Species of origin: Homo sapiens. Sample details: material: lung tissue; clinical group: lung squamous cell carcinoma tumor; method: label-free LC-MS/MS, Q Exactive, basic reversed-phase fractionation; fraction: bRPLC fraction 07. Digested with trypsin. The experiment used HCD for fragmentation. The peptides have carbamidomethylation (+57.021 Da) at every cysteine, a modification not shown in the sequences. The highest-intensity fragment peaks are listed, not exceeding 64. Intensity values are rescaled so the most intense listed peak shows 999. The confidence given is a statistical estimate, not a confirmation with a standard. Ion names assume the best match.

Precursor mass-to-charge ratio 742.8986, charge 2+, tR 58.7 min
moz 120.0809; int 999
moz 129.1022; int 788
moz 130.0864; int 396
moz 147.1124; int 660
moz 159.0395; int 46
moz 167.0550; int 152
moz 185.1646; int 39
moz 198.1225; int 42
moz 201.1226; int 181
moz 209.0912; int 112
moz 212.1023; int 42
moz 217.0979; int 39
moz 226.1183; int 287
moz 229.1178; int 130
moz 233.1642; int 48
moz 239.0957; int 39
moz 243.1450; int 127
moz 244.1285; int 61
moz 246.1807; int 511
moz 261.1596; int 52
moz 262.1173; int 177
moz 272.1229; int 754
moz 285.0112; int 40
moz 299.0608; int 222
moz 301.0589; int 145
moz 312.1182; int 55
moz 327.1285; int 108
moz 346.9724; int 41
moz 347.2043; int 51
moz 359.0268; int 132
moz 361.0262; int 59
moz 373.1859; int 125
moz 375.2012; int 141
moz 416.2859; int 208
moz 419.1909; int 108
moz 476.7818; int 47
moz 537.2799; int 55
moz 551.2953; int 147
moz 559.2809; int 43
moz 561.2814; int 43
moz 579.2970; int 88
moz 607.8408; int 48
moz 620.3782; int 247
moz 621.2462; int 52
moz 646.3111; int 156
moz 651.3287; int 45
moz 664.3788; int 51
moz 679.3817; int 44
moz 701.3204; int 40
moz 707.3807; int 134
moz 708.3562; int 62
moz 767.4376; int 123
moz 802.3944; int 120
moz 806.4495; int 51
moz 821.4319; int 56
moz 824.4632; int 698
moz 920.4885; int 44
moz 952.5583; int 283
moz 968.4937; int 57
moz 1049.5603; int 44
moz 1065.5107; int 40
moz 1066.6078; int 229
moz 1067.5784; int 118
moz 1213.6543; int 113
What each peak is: y1 +K at 147.1124; y2 +V at 246.1807; y4 +GL at 416.2859; y6 +GF at 620.3782; y7 +F at 767.4376; y8 +G at 824.4632; y9 +K at 952.5583; y9(2+) at 476.7818; y10 +N at 1066.6078; b1 +(+43.01)-D at 159.0395; b2 +I at 272.1229; b3 +F at 419.1909; y1-H2O at 129.1022; y1-NH3 at 130.0864; b6-NH3 at 701.3204; a2 at 244.1285; internal-IF-CO at 233.1642; internal-NK at 243.1450; internal-IF at 261.1596; internal-FN at 262.1173; internal-IFN at 375.2012; imm. F at 120.0809
Proposed peptide: (+43.01)-DIFNKGFGFGLVK
Est. probability: 0.99
Calculated monoisotopic mass: 1483.7823 Da
Mass error: +0.2 ppm
Matched intensity: 65%
From protein: Non-selective voltage-gated ion channel VDAC2 (VDAC2, P45880)
Organism: Homo sapiens
Measured neutral mass: 1483.783 Da